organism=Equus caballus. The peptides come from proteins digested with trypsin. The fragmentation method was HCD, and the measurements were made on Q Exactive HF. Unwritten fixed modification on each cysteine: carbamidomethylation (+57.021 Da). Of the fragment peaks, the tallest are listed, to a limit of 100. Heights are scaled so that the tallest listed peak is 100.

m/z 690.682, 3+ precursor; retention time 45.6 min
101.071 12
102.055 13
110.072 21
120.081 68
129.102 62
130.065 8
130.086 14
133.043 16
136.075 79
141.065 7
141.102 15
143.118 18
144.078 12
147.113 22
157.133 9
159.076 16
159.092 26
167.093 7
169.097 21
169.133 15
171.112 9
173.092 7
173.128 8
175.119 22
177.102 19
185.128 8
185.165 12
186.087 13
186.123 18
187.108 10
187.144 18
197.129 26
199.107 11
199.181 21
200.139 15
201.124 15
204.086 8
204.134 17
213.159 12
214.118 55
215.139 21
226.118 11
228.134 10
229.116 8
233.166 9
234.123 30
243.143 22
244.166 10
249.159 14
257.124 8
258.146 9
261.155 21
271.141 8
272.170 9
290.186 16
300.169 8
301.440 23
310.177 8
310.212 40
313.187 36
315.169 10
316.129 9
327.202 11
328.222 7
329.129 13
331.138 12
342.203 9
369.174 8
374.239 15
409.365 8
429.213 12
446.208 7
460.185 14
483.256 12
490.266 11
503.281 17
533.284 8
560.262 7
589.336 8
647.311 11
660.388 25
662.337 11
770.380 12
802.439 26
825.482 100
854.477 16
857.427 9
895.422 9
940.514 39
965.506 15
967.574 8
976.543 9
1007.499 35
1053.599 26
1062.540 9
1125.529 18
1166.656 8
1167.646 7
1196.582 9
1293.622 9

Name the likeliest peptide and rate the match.
VNVLYSTPACYLWELNK [99%]

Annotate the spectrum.
y1: 147.113
y2: 261.155
y3: 374.239
y4: 503.281
y6: 802.439
y7: 965.506
y7++: 483.256
y8: 1125.529
y9: 1196.582
y10: 1293.622
y10++: 647.311
b2: 214.118
b3: 313.187
b5: 589.336
y1-H2O: 129.102
y1-NH3: 130.086
y4-H2O++: 243.143
b8-NH3: 857.427
a2: 186.123
internal NVL: 327.202
internal PAC: 329.129
internal LWE: 429.213
internal NVLY: 490.266
imm E: 102.055
imm C(cam): 133.043
imm Y: 136.075
imm W: 159.092

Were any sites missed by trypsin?
No site was missed.

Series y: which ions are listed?
y1, y2, y3, y4, y6, y7, y8, y9 and y10.